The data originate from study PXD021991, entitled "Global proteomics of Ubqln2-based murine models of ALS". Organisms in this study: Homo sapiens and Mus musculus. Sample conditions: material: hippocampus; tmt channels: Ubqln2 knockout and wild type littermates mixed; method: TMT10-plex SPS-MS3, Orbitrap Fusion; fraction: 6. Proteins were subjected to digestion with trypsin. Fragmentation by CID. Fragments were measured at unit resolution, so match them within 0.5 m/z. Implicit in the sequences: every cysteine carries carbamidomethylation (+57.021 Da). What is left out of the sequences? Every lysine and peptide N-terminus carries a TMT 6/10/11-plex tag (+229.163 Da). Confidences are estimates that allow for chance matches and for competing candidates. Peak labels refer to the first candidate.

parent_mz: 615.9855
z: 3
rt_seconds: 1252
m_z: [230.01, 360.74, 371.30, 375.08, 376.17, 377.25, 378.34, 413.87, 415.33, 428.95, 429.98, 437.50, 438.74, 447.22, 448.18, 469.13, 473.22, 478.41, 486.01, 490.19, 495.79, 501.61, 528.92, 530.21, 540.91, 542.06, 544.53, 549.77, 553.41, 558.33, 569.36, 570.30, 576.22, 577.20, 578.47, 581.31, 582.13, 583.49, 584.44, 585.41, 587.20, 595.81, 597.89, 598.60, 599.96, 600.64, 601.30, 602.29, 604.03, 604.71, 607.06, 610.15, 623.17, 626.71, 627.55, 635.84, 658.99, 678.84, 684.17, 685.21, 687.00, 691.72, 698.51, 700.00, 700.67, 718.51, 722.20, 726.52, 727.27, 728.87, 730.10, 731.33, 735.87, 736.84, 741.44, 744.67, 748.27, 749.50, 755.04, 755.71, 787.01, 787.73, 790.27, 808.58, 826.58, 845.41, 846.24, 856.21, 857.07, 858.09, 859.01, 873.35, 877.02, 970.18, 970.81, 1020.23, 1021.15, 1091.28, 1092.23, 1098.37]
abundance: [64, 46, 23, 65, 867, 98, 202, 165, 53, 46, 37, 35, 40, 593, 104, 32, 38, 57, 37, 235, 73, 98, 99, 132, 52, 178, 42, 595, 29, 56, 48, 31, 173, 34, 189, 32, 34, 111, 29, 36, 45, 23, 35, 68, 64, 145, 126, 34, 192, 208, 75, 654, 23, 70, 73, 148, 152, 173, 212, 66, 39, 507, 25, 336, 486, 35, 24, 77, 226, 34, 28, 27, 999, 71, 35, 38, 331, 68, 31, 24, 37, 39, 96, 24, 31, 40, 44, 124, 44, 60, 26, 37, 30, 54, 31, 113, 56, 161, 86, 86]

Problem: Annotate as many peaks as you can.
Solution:
376.17: y1
377.25: y1 M+1
447.22: y2
448.18: y2 M+1
542.06: b3
549.77: b9^2
576.22: y3
577.20: y3 M+1
578.47: b10^2
610.15: p-H2O^3
635.84: b11^2
684.17: b5
685.21: b5 M+1
700.67: b12^2
735.87: b13^2
741.44: b6
748.27: y5
856.21: b7
857.07: b7 M+1
1098.37: b9

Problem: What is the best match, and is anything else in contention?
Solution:
1) PSQAAGDNQGDEAK, 99%

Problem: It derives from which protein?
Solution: Thyroid hormone receptor-associated protein 3 (THRAP3, Q9Y2W1, Homo sapiens), residues 189 to 202 (other genes whose proteins hold it: 1).